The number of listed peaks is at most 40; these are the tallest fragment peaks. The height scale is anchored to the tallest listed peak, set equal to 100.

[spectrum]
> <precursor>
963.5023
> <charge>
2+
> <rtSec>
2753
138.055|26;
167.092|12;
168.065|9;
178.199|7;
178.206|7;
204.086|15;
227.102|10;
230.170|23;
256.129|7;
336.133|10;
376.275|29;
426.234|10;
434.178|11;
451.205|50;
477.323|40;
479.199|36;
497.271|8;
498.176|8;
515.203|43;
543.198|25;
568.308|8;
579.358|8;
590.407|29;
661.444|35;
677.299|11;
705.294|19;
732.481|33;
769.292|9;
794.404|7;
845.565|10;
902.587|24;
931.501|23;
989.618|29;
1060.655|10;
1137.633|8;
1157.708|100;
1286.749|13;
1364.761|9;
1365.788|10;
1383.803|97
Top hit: SNM(ox)GHPEPASGLAALTK(tmt) (prob. 0.95)
Modifications: oxidation on M3 and a TMT 6/10/11-plex tag on K17; Formula: C79[13C]4H137N22[15N]O27S; Precursor error: +1.1 ppm; Intensity explained: 78%; Protein match: Fatty acid synthase (Fasn, P19096); Species: Mus musculus; Precursor neutral mass: 1924.990 Da; Stretches of unproven order: S1-H5
Peaks accounted for:
  376.275 y1
  477.323 y2
  590.407 y3
  661.444 y4
  732.481 y5
  845.565 y6
  902.587 y7
  989.618 y8
  1060.655 y9
  1157.708 y10
  579.358 y10(2+)
  1286.749 y11
  1383.803 y12
  543.198 b5
  769.292 b7
  1365.788 y12-H2O
  479.199 b5-CH4SO
  705.294 b7-CH4SO
  515.203 a5
  931.501 p-CH4SO(2+)
  227.102 int(PE)
  256.129 int(PAS)
  426.234 int(PASGL)
  497.271 int(PASGLA)
  230.170 whole tag

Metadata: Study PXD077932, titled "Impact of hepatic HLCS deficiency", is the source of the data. Sample species: Mus musculus. Sample conditions: run type: fraction series; material: liver; genotype: Hlcs floxed; time: 24 h fasted; tmt mix: eGFP-injected control and iCre-injected Hlcs liver knockout; fraction: 15. Enzymatic digestion was performed using trypsin. MS2 spectra: HCD, acquired on Orbitrap Fusion Lumos.